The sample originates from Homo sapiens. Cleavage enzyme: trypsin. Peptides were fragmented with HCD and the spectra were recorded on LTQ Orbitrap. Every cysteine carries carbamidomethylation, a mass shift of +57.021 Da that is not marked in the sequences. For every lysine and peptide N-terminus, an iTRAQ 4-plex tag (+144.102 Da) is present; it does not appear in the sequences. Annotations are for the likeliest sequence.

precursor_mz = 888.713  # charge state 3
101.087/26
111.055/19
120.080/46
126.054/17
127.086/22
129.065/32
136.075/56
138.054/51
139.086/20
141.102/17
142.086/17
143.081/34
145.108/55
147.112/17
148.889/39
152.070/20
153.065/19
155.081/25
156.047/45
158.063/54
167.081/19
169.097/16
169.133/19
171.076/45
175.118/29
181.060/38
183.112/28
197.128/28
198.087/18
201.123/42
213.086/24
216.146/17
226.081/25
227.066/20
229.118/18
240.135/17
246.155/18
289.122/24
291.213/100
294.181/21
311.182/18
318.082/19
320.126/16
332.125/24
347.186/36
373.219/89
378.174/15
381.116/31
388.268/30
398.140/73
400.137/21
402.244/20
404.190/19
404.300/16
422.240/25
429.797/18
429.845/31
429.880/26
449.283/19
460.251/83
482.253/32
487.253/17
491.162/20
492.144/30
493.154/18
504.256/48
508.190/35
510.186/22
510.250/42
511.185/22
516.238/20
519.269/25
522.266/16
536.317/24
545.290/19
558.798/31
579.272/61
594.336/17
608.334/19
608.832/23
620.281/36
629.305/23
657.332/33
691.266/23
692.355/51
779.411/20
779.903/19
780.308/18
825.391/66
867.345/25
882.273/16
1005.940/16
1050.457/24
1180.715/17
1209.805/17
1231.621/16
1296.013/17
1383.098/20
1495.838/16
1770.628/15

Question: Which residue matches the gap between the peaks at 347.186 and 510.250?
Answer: Here the gap is 163.064, a match for tyrosine (Y) with its residue mass of 163.063.

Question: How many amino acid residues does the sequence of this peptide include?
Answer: The peptide has 21 residues.

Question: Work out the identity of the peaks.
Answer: Imm-Y (136.08), intact tag (145.11), y1+ (175.12), b1+ (216.15), b2+ (347.19), y3+ (373.22), y4+ (460.25), a3+ (482.25), b3+ (510.25), b4-H2O+ (579.27), y5+ (620.28), b5-H2O+ (692.36), y6+ (780.31), b6+ (825.39), y7+ (867.35)

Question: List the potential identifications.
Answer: AMYSIDINDVQDQCSCCSPTR - almost certain, 99%

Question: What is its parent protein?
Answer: von Willebrand factor (VWF, P04275), residues 2758 to 2778.

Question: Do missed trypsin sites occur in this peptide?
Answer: None.

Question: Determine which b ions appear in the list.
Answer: b1, b2, b3 and b6.

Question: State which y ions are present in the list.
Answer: y1, y3, y4, y5, y6 and y7.